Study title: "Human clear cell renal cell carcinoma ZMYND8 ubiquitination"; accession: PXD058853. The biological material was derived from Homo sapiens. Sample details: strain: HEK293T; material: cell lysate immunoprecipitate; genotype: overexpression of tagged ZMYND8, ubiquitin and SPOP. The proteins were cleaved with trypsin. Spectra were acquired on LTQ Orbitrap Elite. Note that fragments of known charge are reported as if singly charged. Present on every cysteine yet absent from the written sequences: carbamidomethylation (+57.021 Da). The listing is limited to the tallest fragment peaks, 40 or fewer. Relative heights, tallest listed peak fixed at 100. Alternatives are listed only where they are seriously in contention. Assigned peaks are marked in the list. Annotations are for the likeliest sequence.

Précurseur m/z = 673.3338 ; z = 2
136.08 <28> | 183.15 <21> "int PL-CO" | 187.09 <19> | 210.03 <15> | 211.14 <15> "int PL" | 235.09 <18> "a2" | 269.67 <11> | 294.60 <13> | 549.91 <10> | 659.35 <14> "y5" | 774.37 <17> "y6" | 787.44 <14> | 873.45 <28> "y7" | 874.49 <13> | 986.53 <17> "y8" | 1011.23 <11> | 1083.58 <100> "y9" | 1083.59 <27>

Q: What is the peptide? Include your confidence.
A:
* MMPLVDQLENR - 99%

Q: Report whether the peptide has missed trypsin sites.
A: Zero.

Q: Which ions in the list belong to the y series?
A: y5, y6, y7, y8 and y9.

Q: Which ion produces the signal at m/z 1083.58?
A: That's y9 at m/z 1083.58, in other words the last 9 residues (PLVDQLENR), charge 1+.

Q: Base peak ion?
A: m/z 1083.58 = y9; the last 9 residues (PLVDQLENR), charge 1+.